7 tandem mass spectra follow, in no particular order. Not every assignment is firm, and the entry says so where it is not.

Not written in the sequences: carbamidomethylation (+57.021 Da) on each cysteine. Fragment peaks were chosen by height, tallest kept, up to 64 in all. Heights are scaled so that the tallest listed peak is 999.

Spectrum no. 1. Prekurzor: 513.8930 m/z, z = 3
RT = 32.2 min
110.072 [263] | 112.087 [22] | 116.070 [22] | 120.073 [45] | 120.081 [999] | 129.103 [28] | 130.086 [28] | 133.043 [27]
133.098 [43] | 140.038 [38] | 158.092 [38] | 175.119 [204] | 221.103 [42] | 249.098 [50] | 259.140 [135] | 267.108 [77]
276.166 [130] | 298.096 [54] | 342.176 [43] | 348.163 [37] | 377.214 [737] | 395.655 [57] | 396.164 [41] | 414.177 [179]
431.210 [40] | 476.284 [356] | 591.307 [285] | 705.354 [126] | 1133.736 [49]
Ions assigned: y1 175.119; y2 276.166; y3 377.214; y4 476.284; y5 591.307; y6 705.354; b3 414.177; y1-NH3 158.092; y2-NH3 259.140; b3-H2O 396.164; internal-EH-H2O 249.098; internal-EH 267.108; internal-HC 298.096; imm(H) 110.072; imm(R-NH3) 112.087; imm(F) 120.081; imm(C(cam)) 133.043
Rank 1: FEHCNFNDVTTR (confidence 99%)

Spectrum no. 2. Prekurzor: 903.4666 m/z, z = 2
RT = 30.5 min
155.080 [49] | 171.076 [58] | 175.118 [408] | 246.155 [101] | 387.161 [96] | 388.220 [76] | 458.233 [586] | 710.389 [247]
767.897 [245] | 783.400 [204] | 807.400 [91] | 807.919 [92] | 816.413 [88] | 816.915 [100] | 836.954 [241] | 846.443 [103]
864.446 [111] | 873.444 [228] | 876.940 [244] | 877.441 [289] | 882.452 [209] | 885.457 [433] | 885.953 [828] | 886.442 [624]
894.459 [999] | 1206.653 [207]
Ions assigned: y1 175.118; y4 458.233; y7 783.400; y8 882.452; y11 1206.653; y13++ 710.389; y14++ 767.897; b3 387.161; b15++ 816.413; y8-H2O 864.446; y15-H2O++ 836.954; precursor-H2O++ 894.459; internal-GP 155.080; b15++ isotope 816.915
Rank 1: DRDGRPQVVPVEGPER (confidence 90%)

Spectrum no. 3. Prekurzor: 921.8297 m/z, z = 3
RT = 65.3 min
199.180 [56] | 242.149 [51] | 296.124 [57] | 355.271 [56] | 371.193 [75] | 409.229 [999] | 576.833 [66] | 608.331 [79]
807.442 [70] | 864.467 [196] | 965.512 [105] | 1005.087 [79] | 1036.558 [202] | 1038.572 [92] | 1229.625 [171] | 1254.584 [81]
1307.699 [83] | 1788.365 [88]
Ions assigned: y3 409.229; y7 807.442; y8 864.467; y9 965.512; y10 1036.558; b3 355.271; b11++ 608.331; b10-CH4SO 1038.572
Rank 1: KLISPESTVM(+15.99)LLEAQAATGGIIDPHR (confidence 90%)

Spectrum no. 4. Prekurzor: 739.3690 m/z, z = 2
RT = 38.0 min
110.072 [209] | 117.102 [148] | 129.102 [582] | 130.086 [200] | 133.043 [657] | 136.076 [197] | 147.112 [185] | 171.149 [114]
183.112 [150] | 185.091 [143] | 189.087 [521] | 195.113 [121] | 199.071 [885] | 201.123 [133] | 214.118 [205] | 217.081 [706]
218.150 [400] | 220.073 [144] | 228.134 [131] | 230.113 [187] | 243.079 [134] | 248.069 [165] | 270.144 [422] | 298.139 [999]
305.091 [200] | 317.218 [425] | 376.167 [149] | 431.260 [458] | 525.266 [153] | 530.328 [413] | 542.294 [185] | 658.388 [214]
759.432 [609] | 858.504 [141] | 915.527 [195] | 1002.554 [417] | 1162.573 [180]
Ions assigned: y1 147.112; y2 218.150; y3 317.218; y4 431.260; y5 530.328; y7 658.388; y8 759.432; y9 858.504; y10 915.527; y11 1002.554; y12 1162.573; b2 217.081; y1-H2O 129.102; y1-NH3 130.086; y2-NH3 201.123; b2-H2O 199.071; b3-H2O 298.139; a2 189.087; internal-VN 214.118; internal-CS-CO 220.073; internal-GAV 228.134; internal-TGA 230.113; internal-CS 248.069; internal-CSG 305.091; imm(C(cam)) 133.043
Rank 1: DTVCSGVTGAVNVAK (confidence 99%)

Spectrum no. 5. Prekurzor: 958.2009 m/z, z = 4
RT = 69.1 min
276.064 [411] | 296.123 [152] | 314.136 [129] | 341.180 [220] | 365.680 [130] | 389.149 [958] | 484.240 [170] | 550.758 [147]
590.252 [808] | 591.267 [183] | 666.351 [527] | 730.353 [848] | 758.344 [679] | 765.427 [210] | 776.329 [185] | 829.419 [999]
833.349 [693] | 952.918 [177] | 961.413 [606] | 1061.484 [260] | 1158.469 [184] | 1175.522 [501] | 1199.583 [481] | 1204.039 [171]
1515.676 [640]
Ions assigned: y5 590.252; y6 776.329; y7 833.349; y8 961.413; y10 1175.522; y13 1515.676; y13++ 758.344; b6 730.353; b6++ 365.680; b7 829.419; b11 1199.583; y10-NH3 1158.469; b6-CH4SO 666.351; b7-CH4SO 765.427; internal-CD 276.064; internal-PTD-H2O 296.123; internal-PTD 314.136; internal-PDK 341.180; internal-LCD 389.149; internal-PDTGL 484.240
Rank 1: IM(+15.99)RPTDVPDTGLLCDLLWSDPDKDVQGWGENDR (confidence 90%)

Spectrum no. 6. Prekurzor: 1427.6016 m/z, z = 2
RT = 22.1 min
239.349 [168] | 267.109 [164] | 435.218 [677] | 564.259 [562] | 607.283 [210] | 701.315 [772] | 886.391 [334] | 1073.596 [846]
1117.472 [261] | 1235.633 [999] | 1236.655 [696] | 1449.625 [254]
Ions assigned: y5 435.218; y6 564.259; y7 701.315; y9 886.391; y15 1449.625; b12 1117.472; internal-HE 267.109
Rank 1: SGSGQSSGFGQHGSGSGQSSGFGQHESGSGK (confidence 60%)

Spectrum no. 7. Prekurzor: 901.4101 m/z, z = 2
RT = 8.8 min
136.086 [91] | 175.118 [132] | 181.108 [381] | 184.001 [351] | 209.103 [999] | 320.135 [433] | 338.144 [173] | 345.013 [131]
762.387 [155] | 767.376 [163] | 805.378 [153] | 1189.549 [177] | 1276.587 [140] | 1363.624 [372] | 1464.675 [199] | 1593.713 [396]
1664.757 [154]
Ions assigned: y1 175.118; y7 805.378; y12 1189.549; y13 1276.587; y14 1363.624; y15 1464.675; y16 1593.713; y17 1664.757; b2 209.103; b3 338.144; b3-H2O 320.135; a2 181.108
Rank 1: HAETSSGGQAASSQEQAR (confidence 90%)

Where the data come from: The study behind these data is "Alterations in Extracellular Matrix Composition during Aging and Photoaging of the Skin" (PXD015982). Sample organism: Homo sapiens. The protease here was trypsin. Note that the instrument was LTQ Orbitrap Velos.